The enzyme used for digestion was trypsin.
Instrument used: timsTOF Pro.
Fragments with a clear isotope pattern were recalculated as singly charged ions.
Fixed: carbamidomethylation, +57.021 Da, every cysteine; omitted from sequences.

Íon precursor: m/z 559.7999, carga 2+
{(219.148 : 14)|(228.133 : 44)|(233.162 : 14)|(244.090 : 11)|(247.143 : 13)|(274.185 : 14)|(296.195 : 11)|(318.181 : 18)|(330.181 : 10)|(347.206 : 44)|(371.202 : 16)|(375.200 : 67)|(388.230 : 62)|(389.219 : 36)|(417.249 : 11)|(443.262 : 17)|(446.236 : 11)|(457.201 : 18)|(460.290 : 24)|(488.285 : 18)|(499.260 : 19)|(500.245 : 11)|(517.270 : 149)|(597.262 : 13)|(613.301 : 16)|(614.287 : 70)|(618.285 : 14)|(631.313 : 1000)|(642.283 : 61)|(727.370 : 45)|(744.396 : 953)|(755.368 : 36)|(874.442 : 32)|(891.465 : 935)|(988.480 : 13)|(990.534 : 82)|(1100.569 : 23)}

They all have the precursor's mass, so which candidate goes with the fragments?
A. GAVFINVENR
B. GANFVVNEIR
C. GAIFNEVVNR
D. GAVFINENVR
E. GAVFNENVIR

GAVFINENVR (D).

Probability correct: 99%
Fragment matches: 631.313 is y5; 744.396 is y6; 891.465 is y7; 517.270 is y4; 990.534 is y8; 614.287 is y5-NH3; 375.200 is b4; 388.230 is y3; 727.370 is y6-NH3; 347.206 is a4; 228.133 is b3; 874.442 is y7-NH3; 460.290 is a5; 499.260 is y4-H2O; 318.181 is int(AVF); 488.285 is b5; 457.201 is int(NENV); 613.301 is y5-H2O; 371.202 is y3-NH3; 274.185 is y2; 219.148 is int(VF-CO); 247.143 is int(VF); 446.236 is y7^2; 244.090 is int(NE); 500.245 is y4-NH3